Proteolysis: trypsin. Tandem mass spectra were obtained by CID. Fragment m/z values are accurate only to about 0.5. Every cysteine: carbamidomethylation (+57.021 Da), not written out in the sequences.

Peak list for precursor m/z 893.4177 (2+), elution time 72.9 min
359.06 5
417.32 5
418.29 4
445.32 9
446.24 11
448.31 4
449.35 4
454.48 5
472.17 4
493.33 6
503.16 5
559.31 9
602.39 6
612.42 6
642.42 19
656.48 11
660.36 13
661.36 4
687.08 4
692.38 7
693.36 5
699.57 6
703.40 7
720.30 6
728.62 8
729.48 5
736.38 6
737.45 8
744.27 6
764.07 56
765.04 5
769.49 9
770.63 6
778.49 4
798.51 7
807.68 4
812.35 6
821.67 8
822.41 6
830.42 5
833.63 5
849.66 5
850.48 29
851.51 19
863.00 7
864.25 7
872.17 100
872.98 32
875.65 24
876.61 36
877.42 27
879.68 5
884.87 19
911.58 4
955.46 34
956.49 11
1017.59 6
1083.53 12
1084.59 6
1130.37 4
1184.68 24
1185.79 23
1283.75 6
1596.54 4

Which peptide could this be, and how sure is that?
[Carbamyl]-TDAGDVTKGELYTNMK (85%); anything else (15%)

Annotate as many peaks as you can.
493.33 is y4, 503.16 is b5, 602.39 is b6, 642.42 is y11^2, 656.48 is y5, 703.40 is b7, 728.62 is y13^2, 764.07 is y14^2, 769.49 is y6, 821.67 is y15^2, 955.46 is y8, 956.49 is y8 isotope, 1017.59 is b10, 1083.53 is y9, 1084.59 is y9 isotope, 1184.68 is y10, 1283.75 is y11

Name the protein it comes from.
Foldase protein PrsA (prsA, P24327), residues 31 to 46.

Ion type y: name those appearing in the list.
y4, y5, y6, y8, y9, y10, y11, y13, y14 and y15.

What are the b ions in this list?
b5, b6, b7 and b10.